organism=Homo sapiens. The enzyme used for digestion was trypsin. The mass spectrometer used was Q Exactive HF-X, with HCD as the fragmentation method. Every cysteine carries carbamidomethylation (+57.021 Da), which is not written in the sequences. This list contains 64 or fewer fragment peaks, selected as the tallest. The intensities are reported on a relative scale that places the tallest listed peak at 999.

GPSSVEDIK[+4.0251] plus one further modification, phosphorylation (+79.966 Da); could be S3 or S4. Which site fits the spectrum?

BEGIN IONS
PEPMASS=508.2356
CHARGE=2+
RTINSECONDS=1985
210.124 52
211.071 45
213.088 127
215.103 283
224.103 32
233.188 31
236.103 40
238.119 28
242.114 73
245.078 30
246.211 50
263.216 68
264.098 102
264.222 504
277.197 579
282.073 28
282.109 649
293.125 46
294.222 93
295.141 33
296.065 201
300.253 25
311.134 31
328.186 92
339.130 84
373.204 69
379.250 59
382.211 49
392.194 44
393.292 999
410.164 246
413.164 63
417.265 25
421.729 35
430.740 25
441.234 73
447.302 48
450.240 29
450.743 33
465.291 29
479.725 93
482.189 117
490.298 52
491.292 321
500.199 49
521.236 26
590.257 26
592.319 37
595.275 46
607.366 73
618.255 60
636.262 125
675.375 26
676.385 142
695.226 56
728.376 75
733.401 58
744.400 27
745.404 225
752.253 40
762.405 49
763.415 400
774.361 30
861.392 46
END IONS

The site that agrees with b3 at 242.114 and y6 at 774.361 is S4 and not S3. Modified at S4: GPSS[+79.9663]VEDIK[+4.0251].

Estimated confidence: very high, 99%
Matched peaks: 264.22: y2; 379.25: y3; 607.37: y5; 774.36: y6; 861.39: y7; 479.73: y8²⁺; 242.11: b3; 752.25: b7; 246.21: y2-H2O; 676.39: y6-H3PO4; 763.42: y7-H3PO4; 382.21: y7-H3PO4²⁺; 430.74: y8-H3PO4²⁺; 224.10: b3-H2O; 311.13: b4-H3PO4; 695.23: internal-PSS[+79.9663]VED